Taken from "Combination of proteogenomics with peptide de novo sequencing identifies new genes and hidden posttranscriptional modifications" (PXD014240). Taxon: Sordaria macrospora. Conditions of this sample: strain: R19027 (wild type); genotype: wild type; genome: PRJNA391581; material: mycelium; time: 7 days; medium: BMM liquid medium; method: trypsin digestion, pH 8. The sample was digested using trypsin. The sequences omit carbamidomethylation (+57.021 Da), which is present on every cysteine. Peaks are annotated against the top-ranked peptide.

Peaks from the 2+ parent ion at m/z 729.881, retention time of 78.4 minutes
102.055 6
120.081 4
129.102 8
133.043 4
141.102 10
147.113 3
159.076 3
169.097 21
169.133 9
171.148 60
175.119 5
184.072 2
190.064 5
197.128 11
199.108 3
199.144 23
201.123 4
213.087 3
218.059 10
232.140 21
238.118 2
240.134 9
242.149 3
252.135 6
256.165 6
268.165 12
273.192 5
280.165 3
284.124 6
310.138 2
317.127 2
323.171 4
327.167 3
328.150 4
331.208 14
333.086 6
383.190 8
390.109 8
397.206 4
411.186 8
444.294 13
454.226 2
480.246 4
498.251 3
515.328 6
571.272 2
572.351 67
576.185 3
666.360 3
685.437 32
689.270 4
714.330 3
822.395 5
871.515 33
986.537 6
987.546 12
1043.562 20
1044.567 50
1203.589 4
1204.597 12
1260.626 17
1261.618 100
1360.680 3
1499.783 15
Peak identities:
y1 +R	175.119
y2 +G	232.140
y3 +V	331.208
y4 +L	444.294
y5 +A	515.328
y6 +G	572.351
y7 +L	685.437
y8 +W	871.515
y9 +D	986.537
y10 +G	1043.562
y11 +C	1203.589
y12 +G	1260.626
b2 +VV	199.144
b3 +G	256.165
a2	171.148
internal-GC-CO	190.064
internal-GC	218.059
internal-LGA	242.149
internal-VGC	317.127
internal-CGD	333.086
internal-GCGD	390.109
immonium C(cam)	133.043
Proposed sequence: VVGCGDWLGALVGR, 99%
Mods: only the fixed ones
Intensity explained: 49%